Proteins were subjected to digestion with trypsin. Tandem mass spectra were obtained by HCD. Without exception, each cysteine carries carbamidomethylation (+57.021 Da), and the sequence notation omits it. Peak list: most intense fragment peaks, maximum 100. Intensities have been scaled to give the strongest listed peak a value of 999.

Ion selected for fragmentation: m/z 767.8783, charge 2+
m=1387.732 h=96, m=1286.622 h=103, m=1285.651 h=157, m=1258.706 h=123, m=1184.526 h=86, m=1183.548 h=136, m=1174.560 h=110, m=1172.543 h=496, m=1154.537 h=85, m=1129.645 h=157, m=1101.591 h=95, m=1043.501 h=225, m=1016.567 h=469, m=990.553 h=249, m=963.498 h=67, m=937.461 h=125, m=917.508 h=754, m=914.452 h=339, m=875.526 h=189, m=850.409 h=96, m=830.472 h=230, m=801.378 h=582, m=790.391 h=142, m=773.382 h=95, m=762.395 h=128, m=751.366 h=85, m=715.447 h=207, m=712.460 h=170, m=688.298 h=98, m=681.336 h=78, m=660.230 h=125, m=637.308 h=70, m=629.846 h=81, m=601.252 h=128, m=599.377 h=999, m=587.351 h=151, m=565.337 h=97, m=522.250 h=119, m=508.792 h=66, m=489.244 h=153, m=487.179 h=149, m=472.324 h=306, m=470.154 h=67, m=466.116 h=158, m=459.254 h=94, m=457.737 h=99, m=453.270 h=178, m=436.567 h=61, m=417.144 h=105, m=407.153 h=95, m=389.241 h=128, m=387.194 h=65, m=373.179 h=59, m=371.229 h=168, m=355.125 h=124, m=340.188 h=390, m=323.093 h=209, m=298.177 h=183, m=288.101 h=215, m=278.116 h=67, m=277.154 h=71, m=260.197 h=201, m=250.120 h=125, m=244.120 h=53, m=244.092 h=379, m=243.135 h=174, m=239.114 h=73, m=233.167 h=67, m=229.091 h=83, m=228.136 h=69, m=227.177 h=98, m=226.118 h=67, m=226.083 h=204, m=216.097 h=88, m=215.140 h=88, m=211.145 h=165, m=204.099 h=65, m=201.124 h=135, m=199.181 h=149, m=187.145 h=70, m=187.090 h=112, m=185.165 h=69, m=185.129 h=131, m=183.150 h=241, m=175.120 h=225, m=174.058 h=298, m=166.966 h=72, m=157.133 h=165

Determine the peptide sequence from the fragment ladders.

The precursor m/z of 767.8783 at charge 2+ translates to a neutral mass of 1533.742 Da.

We read the y series from the C-terminus, starting from water plus a proton (19.018):
y2 260.197: +241.179 = possibly K + L/I (order not shown)
y3 389.241: +129.044 = E
y5 599.377: +210.136 = possibly L/I + P (order not shown)
y6 712.460: +113.083 = L/I
y7 875.526: +163.066 = Y
y8 990.553: +115.027 = D
What is left from the last y ion to MH+: 544.20 = unidentified residues

b ladder (N-terminus first), start = proton (1.007):
b1 174.058: +173.051 = M with the terminal +42.01
b2 288.101: +114.043 = N
b3 417.144: +129.043 = E
b5 660.230: +243.086 = possibly D + Q, or E + N, or G + W (order not shown)

Across the two ladders, b 417.144 to the complement of y 990.553: 128.06 = Q

Combined: (+42.01)-MNEQDYL[210.136 Da]E[241.179 Da]. These steps give only the mass of each gap. L stands for leucine or isoleucine, which have the same mass.

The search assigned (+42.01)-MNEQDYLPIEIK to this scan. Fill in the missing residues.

PI accounts for the 210.136 gap (calc. 210.137).
IK accounts for the 241.179 gap (calc. 241.179).
The peptide's calculated mass is 1533.738 Da.

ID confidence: confident, 99%
What each peak is: y2 (260.197), y3 (389.241), y5 (599.377), y6 (712.460), y7 (875.526), y8 (990.553), b1 (174.058), b2 (288.101), b3 (417.144), b5 (660.230), y3-H2O (371.229), y9-NH3 (1101.591), int. PIE (340.188), int. LPIE (453.270), int. NEQD (487.179)
Apparently also in the isolation window: EREADSLIEELVSDKDAIIR, 3+, precursor 767.74. Ions: y1 (175.120), y4 (472.324), y5 (587.351), y6 (715.447), b7 (801.378), y7 (830.472), y8 (917.508), b9 (1043.501), b10 (1172.543), y11 (1258.706)